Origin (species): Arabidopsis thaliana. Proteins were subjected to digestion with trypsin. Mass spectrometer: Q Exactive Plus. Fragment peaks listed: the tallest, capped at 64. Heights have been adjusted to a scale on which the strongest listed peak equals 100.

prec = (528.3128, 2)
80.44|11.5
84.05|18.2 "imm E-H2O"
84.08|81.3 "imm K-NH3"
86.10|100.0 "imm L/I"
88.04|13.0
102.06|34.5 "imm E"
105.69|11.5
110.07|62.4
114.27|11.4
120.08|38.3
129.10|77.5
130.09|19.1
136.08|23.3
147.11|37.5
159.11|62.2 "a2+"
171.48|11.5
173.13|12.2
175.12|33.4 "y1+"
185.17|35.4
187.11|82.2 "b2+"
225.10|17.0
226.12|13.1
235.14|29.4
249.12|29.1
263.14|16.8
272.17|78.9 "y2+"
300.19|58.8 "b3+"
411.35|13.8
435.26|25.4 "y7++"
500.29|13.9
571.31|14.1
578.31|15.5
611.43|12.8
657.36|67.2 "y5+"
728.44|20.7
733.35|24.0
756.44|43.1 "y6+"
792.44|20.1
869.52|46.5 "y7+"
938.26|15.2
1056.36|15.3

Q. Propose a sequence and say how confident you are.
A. {"SVLVQKEPR": "very high, 99%"}

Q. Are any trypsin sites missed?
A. Yes, 1: after K6.